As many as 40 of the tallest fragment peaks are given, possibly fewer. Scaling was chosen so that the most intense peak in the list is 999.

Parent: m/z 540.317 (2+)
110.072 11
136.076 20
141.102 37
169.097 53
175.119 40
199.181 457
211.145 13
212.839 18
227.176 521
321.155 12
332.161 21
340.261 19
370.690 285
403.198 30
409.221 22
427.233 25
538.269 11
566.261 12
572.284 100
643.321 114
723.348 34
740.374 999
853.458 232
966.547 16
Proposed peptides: {"LIIPAYAYR": "99%"}
PTMs: none; Elemental formula: C53H82N12O12; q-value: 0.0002; Precursor neutral mass: 1078.619 Da
Identified fragments:
136.076	imm Y
141.102	internal PA-CO
169.097	internal PA
175.119	y1
199.181	a2
211.145	internal IP
227.176	b2
321.155	y2-NH3
332.161	internal PAY
340.261	b3
370.690	y6²⁺
403.198	internal PAYA
409.221	y3
427.233	y7²⁺
566.261	internal PAYAY
572.284	y4
643.321	y5
723.348	y6-NH3
740.374	y6
853.458	y7
966.547	y8

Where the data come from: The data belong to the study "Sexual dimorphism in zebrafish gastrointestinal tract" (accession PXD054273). Origin (species): Danio rerio. Experimental condition: material: gastrointestinal tract. Digestion of the proteins employed trypsin. The fragmentation method was HCD, and the measurements were made on Q Exactive HF.